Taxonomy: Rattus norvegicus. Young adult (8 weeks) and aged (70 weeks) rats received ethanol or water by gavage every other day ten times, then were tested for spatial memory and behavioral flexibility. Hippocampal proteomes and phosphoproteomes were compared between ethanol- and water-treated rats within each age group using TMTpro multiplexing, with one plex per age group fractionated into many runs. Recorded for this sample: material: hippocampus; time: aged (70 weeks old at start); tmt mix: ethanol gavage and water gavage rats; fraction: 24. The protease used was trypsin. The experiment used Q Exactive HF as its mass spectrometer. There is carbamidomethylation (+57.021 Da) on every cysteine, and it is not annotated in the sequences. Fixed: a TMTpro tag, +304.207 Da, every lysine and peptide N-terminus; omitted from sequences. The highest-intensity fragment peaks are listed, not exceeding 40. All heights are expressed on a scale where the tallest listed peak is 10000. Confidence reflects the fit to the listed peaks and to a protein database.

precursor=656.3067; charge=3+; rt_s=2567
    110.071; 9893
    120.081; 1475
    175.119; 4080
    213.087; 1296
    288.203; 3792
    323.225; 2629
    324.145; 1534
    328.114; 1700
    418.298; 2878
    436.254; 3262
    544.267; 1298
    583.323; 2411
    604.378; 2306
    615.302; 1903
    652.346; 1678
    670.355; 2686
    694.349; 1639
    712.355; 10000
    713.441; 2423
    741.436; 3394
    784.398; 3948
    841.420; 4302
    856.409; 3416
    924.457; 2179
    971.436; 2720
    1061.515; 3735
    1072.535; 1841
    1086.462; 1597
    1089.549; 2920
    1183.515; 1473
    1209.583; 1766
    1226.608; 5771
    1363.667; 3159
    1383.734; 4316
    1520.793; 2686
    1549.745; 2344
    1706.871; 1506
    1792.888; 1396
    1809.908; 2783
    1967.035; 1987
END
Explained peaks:
ion	m/z
y1	175.119
y4	544.267
y5	615.302
y6	712.355
y8	856.409
y9	971.436
y10	1086.462
y11	1183.515
b1	436.254
b2	583.323
b3	670.355
b4	784.398
y6-H2O	694.349
b3-H2O	652.346
int PD	213.087
int PDN(deam)	328.114
imm(H)	110.071
imm(F)	120.081
Leading candidate: MFSNPDN(deam)GSPAMTHR 99%
Calculated mass: 1965.8998 Da
Precursor mass error: -0.8 ppm
Matched intensity: 48%
Cleavages seen: 11 of 14
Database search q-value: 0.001
Order taken from the database: G8-S9, M12-H14